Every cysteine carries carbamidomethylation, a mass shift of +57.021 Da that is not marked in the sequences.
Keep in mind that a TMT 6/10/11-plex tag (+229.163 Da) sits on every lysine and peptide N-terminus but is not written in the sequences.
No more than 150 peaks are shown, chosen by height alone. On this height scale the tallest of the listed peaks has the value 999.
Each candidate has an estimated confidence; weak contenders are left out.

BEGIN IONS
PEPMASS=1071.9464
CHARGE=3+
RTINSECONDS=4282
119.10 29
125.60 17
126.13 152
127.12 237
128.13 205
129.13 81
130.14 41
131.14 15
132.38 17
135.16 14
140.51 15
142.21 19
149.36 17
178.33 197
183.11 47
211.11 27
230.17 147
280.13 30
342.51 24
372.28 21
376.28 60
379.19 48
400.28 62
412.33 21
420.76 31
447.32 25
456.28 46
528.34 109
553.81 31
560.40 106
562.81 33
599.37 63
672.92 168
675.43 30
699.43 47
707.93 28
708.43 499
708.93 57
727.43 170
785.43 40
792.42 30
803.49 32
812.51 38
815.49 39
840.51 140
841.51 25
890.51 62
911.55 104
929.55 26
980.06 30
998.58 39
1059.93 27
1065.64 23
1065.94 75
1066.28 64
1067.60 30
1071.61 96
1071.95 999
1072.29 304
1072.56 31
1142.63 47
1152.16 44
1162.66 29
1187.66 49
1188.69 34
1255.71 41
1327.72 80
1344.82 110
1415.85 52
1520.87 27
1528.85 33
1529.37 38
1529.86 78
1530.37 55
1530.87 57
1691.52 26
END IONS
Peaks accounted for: y1 376.28, y2 447.32, y3 560.40, y4 675.43, y5 803.49, y6 890.51, y8 1344.82, y8++ 672.92, y9 1415.85, y9++ 708.43, y11++ 815.49, y13++ 929.55, y14++ 980.06, y18++ 1152.16, y19++ 1187.66, b2 400.28, b3 528.34, b4 599.37, b5 727.43, b6 840.51, b7 911.55, b8 998.58, b10 1142.63, b11 1255.71, b19++ 1162.66, b22++ 1327.72, y9-H2O++ 699.43, b9-H2O 1067.60, a2 372.28, precursor-H2O+++ 1065.94, precursor+++ 1071.95, internal PKSQD 785.43, intact tag 230.17, reporter 126.13, reporter 127.12, reporter 128.13, reporter 129.13, reporter 130.14, reporter 131.14, y9++ isotope 708.93, b6 isotope 841.51, precursor-H2O+++ isotope 1066.28, precursor+++ isotope 1072.29
Top candidate: GLQAQIASSGLTVEVDAPKSQDLAK (0.99)
Modifications: only the fixed ones
Precursor mass error: -1.6 ppm
Bonds covered: 19 of 24
Protein match: Keratin, type I cytoskeletal 18 (KRT18, P05783)
Organism: Homo sapiens
Neutral mass: 3212.817 Da
Order taken from the database: G1-L2, S9-G10, V13-E14, V15-D16, P18-K19

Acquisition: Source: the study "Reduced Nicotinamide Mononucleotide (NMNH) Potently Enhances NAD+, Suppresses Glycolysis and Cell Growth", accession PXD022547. This one is from Homo sapiens. Sample details: material: cultured cells. Protease used: trypsin. Fragment spectra were generated by HCD and measured on Orbitrap Fusion Lumos.